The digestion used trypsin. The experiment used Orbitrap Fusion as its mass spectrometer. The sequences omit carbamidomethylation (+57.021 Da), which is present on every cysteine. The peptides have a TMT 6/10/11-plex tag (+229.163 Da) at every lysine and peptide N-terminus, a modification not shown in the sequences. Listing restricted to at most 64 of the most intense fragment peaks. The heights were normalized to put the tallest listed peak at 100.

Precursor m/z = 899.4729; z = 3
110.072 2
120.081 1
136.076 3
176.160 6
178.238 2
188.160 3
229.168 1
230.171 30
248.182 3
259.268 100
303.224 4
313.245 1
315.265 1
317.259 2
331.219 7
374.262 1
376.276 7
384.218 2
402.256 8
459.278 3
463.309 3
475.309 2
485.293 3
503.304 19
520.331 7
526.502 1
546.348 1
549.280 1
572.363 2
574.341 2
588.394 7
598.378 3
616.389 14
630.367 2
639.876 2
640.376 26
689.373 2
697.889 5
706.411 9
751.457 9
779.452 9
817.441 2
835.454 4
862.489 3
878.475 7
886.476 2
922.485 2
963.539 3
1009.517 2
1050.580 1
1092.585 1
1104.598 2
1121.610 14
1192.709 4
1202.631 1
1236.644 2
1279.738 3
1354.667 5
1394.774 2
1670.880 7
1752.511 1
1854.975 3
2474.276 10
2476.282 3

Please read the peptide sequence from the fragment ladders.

For the precursor at m/z 899.4729 in charge state 3+, the neutral mass is 2695.397 Da.

Take water plus a proton (19.018) as the start and read the y series from the C-terminus:
y1 376.276: +357.258 = K(+229.16)
y2 463.309: +87.033 = S
y3 520.331: +57.022 = G
y4 706.411: +186.080 = W
y5 835.454: +129.043 = E
y6 1192.709: +357.255 = K(+229.16)
y7 1279.738: +87.029 = S
Delta mass, final y ion to intact peptide (MH+): 1416.67 = an unread stretch

The b ladder begins at 1.007 (a proton) and is read from the N-terminus:
b1 331.219: +330.212 = T with the terminal +229.16
b2 402.256: +71.037 = A
b3 503.304: +101.048 = T
b4 616.389: +113.085 = L/I
b5 779.452: +163.063 = Y

Given the precursor mass, the b ion at 779.452 and the y ion at 1279.738 break bonds that are 638.22 apart: an unread stretch

These singly charged ions give only part of the sequence: TATLY<638.22>SKEWGSK. Mass does not tell L from I, so L stands for either.

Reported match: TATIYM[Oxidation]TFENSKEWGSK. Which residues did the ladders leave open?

M[Oxidation]TFEN accounts for the 638.22 gap (calc. 638.237).
Total: 2695.414 Da calculated, 2695.397 Da from the precursor.

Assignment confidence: 0.90
Fragment annotation: cleaved tag (230.171); y7++ (640.376); b3+ (503.304); b4+ (616.389); a5+ (751.457); b5+ (779.452); y4+ (706.411); b2+ (402.256); a4+ (588.394); y1+ (376.276); y3+ (520.331); b1+ (331.219); a1+ (303.224); y5+ (835.454); y6+ (1192.709); y7+ (1279.738); b6-CH4SO+ (862.489); b3-H2O+ (485.293); y2+ (463.309); imm. Y (136.076); b7-CH4SO+ (963.539); b4-H2O+ (598.378); a3+ (475.309); y5-H2O+ (817.441); int(SKE) (574.341); b7-H2O+ (1009.517); b12-H2O++ (922.485); a2+ (374.262); imm. F (120.081)